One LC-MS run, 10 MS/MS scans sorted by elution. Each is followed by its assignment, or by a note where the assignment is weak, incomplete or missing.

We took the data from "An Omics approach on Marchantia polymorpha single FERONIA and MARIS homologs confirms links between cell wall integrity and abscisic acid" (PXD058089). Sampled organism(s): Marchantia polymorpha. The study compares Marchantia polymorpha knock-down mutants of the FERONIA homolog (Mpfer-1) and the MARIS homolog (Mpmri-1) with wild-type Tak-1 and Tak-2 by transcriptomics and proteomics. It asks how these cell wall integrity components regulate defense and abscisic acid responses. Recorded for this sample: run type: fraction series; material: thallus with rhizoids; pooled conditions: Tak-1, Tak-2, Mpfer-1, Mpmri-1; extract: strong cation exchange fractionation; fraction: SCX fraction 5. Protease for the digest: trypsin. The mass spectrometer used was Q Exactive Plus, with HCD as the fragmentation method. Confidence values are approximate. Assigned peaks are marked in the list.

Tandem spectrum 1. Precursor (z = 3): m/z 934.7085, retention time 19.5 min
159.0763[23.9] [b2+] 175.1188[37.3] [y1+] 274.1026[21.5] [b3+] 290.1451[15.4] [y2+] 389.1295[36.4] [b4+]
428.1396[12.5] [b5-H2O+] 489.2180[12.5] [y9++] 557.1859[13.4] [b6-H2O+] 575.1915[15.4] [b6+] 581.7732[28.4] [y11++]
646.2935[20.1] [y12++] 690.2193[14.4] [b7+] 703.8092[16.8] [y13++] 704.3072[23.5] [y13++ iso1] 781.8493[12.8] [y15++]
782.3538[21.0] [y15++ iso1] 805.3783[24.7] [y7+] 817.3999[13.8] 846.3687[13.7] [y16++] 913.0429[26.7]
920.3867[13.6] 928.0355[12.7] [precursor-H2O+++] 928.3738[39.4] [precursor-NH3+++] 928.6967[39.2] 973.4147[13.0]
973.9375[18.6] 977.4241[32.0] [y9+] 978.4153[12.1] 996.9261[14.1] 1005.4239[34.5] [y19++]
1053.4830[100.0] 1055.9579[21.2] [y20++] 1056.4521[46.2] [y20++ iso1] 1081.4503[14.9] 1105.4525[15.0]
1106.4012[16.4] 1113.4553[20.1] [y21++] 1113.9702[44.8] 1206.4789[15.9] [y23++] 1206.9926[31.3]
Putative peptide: TGDDGEDTGNM(+15.99)EGVDEGKGDSGNKEDR with an M+2 precursor, 99%
Explained intensity: 61%
Protein: TPX2 C-terminal domain-containing protein (AXG93_517s1340, A0A176VI50)
Observed mass: 2801.104 Da (M+2 peak)

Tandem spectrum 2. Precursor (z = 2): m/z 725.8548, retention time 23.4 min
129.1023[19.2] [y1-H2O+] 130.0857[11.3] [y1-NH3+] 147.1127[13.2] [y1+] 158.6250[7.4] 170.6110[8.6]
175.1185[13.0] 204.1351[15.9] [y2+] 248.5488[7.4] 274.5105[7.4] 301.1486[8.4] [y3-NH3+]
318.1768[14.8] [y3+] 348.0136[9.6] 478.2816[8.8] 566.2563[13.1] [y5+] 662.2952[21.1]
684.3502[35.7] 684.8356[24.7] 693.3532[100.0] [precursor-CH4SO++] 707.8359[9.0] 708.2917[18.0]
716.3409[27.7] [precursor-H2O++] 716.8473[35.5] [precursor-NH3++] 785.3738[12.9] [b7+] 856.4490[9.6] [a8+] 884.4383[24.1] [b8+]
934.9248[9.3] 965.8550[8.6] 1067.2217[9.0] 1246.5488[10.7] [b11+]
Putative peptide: EGEDRVVVTM(+15.99)NGK with an M+1 precursor, 90%
Explained intensity: 62%
Protein: Cyanate hydratase (CYN, A0A176VHU2)
Observed mass: 1449.695 Da (M+1 peak)

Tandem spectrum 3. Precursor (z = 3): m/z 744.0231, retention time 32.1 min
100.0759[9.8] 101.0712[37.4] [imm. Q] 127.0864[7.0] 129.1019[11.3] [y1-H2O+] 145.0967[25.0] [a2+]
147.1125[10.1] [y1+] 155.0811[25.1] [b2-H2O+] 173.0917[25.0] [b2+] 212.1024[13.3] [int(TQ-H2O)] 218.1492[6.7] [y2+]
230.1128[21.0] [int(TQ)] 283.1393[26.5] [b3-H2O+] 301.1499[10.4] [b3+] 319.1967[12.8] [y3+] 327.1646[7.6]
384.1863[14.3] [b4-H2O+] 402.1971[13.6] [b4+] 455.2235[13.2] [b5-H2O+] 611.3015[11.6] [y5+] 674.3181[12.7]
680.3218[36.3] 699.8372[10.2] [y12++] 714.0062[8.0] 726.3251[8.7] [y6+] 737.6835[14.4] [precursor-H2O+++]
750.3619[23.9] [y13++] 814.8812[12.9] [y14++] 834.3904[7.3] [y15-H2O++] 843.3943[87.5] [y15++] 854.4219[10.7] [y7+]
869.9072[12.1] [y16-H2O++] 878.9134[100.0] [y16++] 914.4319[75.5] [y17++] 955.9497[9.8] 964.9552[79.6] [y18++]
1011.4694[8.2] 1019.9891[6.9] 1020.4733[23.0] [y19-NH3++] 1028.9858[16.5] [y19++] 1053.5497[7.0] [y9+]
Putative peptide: ATQTAAGETSEEAKKDYETAK with an M+1 precursor, 99%
Explained intensity: 88%
Protein: Uncharacterized protein (Mp_5g23710, A0AAF6BLK4)
Observed mass: 2229.047 Da (M+1 peak)

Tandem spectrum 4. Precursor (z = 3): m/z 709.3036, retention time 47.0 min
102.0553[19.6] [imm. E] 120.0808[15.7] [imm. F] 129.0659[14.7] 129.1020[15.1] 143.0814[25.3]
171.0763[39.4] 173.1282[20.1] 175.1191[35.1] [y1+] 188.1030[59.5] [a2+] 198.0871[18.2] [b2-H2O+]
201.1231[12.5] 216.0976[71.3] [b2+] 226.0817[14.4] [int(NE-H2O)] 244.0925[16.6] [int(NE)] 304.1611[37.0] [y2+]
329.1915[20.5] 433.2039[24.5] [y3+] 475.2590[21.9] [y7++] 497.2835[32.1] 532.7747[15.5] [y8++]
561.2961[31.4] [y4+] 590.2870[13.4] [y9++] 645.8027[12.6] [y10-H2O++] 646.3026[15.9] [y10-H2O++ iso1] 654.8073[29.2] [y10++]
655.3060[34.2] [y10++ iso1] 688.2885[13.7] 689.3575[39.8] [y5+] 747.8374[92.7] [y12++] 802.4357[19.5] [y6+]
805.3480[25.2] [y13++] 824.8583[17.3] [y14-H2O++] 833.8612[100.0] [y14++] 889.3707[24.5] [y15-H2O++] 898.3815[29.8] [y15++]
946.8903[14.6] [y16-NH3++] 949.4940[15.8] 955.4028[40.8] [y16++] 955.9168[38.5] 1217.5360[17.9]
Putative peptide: NTNEGDGEEDDFIQKEER with an M+1 precursor, 99%
Explained intensity: 77%
Observed mass: 2124.889 Da (M+1 peak)

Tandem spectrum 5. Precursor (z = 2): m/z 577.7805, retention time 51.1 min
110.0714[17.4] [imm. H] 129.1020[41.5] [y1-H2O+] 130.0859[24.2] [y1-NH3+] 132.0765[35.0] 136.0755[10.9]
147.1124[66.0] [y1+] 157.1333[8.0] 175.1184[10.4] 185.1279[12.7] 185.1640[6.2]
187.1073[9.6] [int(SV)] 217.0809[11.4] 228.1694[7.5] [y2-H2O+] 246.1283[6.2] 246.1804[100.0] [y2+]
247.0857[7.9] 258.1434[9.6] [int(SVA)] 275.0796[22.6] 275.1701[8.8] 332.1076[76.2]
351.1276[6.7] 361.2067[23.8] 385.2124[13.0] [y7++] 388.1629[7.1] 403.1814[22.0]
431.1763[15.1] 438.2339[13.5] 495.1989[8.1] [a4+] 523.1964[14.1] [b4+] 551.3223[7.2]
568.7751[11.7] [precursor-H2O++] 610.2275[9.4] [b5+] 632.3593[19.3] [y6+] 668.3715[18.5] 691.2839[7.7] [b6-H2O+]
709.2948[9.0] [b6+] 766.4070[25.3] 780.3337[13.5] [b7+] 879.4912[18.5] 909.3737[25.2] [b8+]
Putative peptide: C(+39.99)ELHSVAEVK, 70%
Observed mass: 1153.546 Da

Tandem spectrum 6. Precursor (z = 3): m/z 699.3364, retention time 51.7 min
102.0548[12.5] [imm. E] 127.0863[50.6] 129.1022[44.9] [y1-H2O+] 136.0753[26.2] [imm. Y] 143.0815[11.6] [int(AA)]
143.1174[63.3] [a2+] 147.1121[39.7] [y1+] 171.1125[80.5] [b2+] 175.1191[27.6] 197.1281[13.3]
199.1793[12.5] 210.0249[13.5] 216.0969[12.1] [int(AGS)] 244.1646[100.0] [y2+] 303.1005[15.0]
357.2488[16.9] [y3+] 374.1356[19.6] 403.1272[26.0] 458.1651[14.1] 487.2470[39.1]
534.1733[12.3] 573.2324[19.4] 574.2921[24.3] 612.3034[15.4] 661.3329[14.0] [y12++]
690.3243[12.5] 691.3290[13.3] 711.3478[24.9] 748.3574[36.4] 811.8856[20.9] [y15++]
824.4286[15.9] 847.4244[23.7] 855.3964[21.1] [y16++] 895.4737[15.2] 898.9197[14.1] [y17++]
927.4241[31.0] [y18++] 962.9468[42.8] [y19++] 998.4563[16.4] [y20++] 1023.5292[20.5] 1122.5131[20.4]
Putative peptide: VAAGSSGEDIGGDRTYSDIPK with an M+1 precursor, 99%
Explained intensity: 54%
Protein: phospholipid:diacylglycerol acyltransferase (AXG93_3310s1040, A0A176W2L9)
Observed mass: 2094.987 Da (M+1 peak)

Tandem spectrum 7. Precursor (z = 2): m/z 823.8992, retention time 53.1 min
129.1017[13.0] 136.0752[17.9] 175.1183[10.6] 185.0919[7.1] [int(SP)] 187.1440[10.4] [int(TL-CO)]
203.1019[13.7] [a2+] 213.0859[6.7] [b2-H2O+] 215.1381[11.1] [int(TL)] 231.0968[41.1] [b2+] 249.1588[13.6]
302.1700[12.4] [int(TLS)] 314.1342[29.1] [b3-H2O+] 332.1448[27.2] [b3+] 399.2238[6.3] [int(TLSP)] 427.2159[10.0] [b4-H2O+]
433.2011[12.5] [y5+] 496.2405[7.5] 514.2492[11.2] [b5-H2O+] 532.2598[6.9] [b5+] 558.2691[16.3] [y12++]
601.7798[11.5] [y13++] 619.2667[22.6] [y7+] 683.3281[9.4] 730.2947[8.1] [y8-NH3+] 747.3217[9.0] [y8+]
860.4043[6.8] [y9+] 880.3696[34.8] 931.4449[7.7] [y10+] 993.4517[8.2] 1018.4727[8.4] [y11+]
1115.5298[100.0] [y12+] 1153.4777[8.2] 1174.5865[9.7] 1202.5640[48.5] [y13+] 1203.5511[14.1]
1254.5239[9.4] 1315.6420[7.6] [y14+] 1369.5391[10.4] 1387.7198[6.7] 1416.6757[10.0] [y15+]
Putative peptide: TETLSPSALQGEGGKGD, 99%
Error: +2.6 ppm
Explained intensity: 73%
Protein: Phosphoglycerate kinase (AXG93_1543s1030, A0A176VXE6)
Observed mass: 1645.784 Da
Specificity: one end was not made by the enzyme

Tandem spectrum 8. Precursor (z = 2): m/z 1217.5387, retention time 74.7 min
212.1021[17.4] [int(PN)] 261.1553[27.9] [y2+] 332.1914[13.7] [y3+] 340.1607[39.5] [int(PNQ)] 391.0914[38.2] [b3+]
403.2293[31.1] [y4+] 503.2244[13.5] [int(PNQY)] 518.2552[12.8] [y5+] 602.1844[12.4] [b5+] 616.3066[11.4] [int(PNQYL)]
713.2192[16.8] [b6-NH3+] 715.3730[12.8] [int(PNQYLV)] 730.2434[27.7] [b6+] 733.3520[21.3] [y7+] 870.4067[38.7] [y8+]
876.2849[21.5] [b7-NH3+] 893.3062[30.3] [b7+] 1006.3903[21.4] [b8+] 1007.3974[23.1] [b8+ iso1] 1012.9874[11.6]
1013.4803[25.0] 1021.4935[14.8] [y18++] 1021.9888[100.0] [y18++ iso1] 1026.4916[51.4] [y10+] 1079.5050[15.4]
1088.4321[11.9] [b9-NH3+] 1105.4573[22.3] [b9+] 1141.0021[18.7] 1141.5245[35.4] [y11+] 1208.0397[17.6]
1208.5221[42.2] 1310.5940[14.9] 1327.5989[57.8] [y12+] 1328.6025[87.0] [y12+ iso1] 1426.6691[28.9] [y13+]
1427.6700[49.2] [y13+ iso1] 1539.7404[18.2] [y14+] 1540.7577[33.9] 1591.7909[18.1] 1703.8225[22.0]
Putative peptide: C(+57.02)DDPNQYLVWDGVHNTDAANK with an M+2 precursor, 99%
Explained intensity: 81%
Observed mass: 2433.063 Da (M+2 peak)

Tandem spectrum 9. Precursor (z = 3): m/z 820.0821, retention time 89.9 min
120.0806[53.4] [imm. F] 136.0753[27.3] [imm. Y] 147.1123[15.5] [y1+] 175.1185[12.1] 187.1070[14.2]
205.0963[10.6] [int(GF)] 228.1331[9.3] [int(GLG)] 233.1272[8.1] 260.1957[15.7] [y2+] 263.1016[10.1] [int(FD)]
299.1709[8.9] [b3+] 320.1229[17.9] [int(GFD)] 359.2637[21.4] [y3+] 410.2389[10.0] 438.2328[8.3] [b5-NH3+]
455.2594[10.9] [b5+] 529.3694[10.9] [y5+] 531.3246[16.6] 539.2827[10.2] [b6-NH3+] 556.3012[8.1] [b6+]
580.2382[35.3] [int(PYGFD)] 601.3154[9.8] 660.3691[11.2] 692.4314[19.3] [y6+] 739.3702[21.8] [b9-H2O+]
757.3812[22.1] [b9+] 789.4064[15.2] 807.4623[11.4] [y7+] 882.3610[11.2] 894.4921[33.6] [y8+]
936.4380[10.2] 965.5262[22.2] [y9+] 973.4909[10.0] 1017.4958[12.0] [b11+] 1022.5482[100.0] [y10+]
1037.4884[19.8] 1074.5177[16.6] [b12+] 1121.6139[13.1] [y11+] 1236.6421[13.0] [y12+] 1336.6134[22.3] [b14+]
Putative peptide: QGLGVTGGSPYGFDVGASDYGIVLK with an M+1 precursor, 99%
Explained intensity: 80%
Protein: peptidylprolyl isomerase (AXG93_2685s1040, A0A176WJQ1)
Observed mass: 2457.224 Da (M+1 peak)

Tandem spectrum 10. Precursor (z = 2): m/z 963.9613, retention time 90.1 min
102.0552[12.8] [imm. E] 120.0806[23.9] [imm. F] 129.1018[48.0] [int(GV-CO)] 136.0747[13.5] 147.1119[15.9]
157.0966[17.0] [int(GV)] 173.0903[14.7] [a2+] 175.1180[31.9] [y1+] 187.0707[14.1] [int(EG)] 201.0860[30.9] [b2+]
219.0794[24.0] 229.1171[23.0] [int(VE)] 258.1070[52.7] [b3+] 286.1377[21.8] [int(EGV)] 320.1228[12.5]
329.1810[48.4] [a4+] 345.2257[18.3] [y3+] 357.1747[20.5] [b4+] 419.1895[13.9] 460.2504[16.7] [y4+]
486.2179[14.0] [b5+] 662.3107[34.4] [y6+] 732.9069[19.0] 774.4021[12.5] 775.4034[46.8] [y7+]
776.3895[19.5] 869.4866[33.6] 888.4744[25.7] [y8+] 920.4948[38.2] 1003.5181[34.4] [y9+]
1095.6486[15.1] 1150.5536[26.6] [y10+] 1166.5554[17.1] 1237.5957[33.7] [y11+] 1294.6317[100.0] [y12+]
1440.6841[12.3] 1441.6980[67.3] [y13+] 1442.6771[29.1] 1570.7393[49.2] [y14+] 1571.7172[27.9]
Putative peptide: AEGVEFGSFDILSN(+0.98)DAVR, 98%
Error: +3.8 ppm
Explained intensity: 73%
Protein: Thioredoxin domain-containing protein (AXG93_17s1020, A0A176VHX6)
Observed mass: 1925.908 Da